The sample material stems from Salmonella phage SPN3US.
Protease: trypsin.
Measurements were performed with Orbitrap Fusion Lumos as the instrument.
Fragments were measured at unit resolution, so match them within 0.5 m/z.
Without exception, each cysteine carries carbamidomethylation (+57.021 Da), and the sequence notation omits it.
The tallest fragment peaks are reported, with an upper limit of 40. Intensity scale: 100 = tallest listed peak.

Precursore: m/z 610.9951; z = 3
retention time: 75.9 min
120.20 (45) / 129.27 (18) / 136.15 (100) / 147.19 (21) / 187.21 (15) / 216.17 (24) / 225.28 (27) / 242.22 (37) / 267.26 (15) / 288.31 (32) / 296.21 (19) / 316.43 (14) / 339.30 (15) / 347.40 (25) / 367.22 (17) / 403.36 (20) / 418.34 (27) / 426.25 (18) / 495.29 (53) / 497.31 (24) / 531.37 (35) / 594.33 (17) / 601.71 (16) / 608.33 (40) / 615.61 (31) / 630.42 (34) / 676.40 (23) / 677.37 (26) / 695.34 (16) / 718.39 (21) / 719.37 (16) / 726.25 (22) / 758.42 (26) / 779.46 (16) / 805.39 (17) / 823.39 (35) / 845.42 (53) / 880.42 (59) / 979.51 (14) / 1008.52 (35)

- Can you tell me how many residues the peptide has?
  Number of residues: 17.

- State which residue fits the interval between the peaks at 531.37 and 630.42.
  The separation is 99.05, consistent with valine (V) at residue mass 99.07.

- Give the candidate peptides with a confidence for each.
  SHAAQLSQYSQVLASLK
Estimated probability: 99%

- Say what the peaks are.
  136.15 (imm(Y)), 147.19 (y1+), 225.28 (b2+), 242.22 (y2-H2O+), 296.21 (b3+), 347.40 (y3+), 367.22 (b4+), 403.36 (b8-H2O++), 418.34 (y4+), 495.29 (b5+), 531.37 (y5+), 601.71 (b11++), 608.33 (b6+), 630.42 (y6+), 677.37 (b7-H2O+), 695.34 (b7+), 758.42 (y7+), 805.39 (b8-H2O+), 823.39 (b8+), 845.42 (y8+), 1008.52 (y9+)

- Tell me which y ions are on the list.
  y1, y3, y4, y5, y6, y7, y8 and y9.

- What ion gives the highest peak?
  m/z 136.15 is assigned as imm(Y), that is, the immonium ion of tyrosine.

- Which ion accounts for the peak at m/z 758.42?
  m/z 758.42 is identified as y7+, representing the last 7 residues (QVLASLK), charge 1+.